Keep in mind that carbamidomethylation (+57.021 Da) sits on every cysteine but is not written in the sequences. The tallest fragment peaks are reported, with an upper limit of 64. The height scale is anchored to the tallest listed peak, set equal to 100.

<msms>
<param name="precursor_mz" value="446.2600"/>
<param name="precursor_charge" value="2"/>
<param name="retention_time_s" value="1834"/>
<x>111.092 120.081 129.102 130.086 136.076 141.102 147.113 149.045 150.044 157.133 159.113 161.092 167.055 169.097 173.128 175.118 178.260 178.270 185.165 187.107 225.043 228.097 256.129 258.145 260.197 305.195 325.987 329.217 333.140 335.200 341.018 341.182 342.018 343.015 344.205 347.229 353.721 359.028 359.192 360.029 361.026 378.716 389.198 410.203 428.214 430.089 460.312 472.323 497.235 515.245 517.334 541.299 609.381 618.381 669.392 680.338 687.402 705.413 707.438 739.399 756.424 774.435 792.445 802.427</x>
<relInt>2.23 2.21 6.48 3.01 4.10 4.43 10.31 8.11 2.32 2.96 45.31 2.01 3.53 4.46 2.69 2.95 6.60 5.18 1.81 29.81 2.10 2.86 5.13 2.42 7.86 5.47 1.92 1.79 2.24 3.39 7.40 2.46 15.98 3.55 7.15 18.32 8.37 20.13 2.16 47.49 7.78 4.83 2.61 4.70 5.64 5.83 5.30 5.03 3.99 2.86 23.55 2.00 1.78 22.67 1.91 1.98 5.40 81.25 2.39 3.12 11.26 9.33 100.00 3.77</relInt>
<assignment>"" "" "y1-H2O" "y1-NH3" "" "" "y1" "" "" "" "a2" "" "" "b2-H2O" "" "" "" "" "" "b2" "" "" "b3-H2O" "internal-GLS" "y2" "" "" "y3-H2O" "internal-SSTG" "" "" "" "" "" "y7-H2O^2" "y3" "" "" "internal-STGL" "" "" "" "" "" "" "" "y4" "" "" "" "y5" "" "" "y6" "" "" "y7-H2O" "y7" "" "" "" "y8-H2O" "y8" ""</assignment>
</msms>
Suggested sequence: VSSTGLSLK - 99%
Explained intensity: 62%; From protein: Vimentin (INA, A0A096P6G7); Position in protein: 439-447; Precursor neutral mass: 890.505 Da; Order taken from the database: none

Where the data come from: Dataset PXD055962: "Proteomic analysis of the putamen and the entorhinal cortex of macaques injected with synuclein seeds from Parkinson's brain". Baboons were injected in the striatum with small or large alpha-synuclein proteopathic seeds purified from Parkinson's disease brains to study prion-like spreading in primates. Proteomics of the putamen (local) and entorhinal cortex (distant) was performed to assess temporal and spatial responses to seed injection. Conditions of this sample: organism: Papio (baboon). For digestion, trypsin was used. Mass spectrometer Orbitrap Fusion Lumos, fragmentation HCD.